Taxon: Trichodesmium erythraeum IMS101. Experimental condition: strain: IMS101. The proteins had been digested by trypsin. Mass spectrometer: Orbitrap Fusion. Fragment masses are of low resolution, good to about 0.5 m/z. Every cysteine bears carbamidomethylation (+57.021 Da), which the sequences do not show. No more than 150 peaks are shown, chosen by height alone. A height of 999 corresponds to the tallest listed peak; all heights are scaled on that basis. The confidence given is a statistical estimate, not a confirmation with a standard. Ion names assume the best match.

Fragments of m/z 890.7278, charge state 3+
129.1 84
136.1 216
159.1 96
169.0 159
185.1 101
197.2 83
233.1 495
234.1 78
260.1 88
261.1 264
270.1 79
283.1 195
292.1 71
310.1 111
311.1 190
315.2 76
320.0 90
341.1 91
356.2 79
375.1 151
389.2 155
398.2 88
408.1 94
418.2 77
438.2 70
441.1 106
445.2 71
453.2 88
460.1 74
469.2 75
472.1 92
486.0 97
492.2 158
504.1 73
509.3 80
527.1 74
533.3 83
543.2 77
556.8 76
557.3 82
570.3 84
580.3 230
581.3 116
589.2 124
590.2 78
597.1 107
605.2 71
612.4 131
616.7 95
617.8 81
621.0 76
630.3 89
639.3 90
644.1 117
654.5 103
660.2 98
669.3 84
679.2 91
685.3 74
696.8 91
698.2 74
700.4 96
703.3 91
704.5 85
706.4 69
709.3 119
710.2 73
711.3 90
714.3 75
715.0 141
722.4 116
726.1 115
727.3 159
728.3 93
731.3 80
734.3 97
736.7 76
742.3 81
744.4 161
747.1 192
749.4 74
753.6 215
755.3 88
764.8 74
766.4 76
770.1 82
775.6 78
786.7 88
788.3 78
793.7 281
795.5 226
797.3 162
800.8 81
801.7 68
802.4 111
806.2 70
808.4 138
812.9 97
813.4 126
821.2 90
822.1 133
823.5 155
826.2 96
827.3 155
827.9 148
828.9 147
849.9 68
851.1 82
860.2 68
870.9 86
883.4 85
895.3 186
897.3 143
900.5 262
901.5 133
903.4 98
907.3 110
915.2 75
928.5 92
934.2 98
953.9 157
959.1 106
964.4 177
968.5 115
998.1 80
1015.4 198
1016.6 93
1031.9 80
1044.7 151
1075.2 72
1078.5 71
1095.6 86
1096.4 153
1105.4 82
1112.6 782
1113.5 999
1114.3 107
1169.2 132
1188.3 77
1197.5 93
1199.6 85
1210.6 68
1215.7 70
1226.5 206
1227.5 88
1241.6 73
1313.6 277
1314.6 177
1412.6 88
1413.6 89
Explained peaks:
310.1 → y2 +YK
509.3 → y4 +QA
580.3 → y5 +A
727.3 → y6 +F
1112.6 → y9 +AQW
556.8 → y9^2+
1226.5 → y10 +N
1412.6 → y11 +W
775.6 → y12^2+ +H
261.1 → b2 +M[Oxidation]L
375.1 → b3 +N
292.1 → y2-H2O
492.2 → y4-NH3
709.3 → y6-H2O
445.2 → b4-NH3
233.1 → a2
136.1 → imm Y
159.1 → imm W
581.3 → y5 isotope
728.3 → y6 isotope
1227.5 → y10 isotope
1413.6 → y11 isotope
Ranking:
1) M[Oxidation]LNSEANSEEHWNAQWFAQAYK (confidence 90%)
Mods: oxidation on M1; Monoisotopic mass: 2669.1605 Da; Precursor error: +0.4 ppm; Backbone bonds with an ion: 10 of 21; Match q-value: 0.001; From protein: Glycoside hydrolase, family 57 (Tery_2345, Q112K9); Location: 33-54; Residues the ladder does not order: M1-L2, S4-E10, A14-W16, Q19-A20, Y21-K22